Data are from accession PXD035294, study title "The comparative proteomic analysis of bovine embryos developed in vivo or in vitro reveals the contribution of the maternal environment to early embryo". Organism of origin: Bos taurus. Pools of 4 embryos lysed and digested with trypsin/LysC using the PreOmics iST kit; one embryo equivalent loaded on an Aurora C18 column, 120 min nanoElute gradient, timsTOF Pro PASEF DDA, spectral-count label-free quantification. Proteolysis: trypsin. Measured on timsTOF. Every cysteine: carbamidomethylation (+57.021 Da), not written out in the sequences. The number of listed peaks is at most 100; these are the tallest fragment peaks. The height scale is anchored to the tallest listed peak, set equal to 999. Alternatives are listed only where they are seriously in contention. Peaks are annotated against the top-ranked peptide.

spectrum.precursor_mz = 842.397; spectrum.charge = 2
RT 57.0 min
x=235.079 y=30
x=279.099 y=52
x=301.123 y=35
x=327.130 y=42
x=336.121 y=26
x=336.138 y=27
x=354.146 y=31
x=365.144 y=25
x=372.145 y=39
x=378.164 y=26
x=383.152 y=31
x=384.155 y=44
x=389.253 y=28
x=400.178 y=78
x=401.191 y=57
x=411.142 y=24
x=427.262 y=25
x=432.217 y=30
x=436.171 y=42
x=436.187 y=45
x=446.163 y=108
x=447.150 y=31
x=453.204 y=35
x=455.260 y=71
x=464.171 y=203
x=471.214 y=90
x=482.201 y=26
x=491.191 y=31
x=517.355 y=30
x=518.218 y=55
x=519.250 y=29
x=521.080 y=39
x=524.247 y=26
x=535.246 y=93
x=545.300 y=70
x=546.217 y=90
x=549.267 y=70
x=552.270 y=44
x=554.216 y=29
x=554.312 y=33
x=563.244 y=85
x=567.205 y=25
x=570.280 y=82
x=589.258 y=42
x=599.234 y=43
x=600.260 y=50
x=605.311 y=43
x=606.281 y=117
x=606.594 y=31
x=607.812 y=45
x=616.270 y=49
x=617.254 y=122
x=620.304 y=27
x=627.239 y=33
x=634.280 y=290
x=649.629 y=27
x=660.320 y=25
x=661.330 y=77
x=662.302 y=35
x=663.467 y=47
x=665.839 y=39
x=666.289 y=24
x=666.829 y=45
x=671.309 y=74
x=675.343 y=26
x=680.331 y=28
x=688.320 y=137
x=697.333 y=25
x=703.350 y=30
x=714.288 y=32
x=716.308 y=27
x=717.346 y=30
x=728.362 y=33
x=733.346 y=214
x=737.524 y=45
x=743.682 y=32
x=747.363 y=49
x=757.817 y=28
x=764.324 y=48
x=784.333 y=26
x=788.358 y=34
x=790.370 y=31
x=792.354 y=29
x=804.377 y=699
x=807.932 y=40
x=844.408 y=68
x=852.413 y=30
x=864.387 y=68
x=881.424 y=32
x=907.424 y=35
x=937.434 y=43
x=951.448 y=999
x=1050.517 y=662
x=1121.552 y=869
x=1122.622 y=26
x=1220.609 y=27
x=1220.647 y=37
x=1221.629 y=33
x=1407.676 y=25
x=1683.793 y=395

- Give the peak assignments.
  951.448: y8; 1121.552: y10; 804.377: y7; 1050.517: y9; 1683.793: prec; 634.280: b6; 733.346: b7; 464.171: b4; 617.254: b6-NH3; 606.281: a6; 446.163: b4-H2O; 535.246: a5; 546.217: b5-NH3; 563.244: b5; 400.178: int. DGQV; 545.300: y4; 279.099: b2; 616.270: b6-H2O; 747.363: y6; 552.270: y10-H2O(2+); 937.434: b9; 665.839: y12-H2O(2+); 447.150: b4-NH3; 432.217: y3; 703.350: y13(2+); 716.308: b7-NH3; 1220.609: y11; 336.121: b3; 660.320: y5

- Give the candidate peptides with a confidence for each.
  YDGQVAVFGSDLQER
Conf.: 99%